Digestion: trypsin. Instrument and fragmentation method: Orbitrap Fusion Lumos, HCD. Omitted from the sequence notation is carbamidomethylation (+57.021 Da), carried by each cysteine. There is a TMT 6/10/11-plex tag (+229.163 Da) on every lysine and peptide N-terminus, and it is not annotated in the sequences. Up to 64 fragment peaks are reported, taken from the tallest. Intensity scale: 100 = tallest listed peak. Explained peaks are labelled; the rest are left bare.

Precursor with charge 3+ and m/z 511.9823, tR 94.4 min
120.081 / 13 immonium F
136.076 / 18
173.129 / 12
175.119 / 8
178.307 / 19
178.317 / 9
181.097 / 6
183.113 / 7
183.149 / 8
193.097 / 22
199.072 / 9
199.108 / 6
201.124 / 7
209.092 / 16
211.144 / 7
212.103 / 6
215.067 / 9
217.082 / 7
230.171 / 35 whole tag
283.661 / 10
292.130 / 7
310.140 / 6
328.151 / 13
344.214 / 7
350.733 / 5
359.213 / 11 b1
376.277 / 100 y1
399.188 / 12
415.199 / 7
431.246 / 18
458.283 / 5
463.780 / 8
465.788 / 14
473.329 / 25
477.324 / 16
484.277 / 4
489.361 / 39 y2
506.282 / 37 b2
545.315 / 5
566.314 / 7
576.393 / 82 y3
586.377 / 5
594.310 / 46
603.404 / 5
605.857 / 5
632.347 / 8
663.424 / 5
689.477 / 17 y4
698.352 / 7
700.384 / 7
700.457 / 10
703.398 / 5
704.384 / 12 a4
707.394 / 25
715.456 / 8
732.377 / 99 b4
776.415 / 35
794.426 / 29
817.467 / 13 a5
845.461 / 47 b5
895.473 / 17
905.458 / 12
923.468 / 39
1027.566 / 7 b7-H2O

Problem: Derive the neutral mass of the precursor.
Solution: A neutral mass of 1532.925 Da follows from (m/z − 1.00728) × 3.

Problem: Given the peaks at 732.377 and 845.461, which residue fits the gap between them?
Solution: Gap 113.084: leucine or isoleucine (L/I), residue mass 113.084.

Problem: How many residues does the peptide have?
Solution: 9 residues in total.

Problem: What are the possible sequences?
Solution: EFPELLSIK
Estimated confidence: 0.99
Other contenders: none found